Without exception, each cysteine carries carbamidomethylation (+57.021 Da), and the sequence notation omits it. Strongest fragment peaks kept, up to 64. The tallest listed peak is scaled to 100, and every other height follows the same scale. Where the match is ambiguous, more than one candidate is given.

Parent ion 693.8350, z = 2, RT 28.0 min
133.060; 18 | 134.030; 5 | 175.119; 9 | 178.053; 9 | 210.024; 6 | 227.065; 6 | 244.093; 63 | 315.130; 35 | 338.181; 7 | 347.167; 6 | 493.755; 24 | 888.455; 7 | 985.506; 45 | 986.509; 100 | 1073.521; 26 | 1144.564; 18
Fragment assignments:
175.12 → y1 +R
347.17 → y3 +GD
888.46 → y9
985.51 → y10 +P
244.09 → b2 +DQ
315.13 → b3 +A
227.07 → b2-NH3
Possible identities:
1. DQASPGATQAIGDR (90%)
PTMs: none
Elemental formula: C55H91N19O23
Error: +1.4 ppm
Share of listed intensity explained: 44%
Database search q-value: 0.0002

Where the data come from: Source species: Amycolatopsis mediterranei S699. Conditions of this sample: material: cells. Protein digestion was performed with trypsin. The experiment used Q Exactive as its mass spectrometer.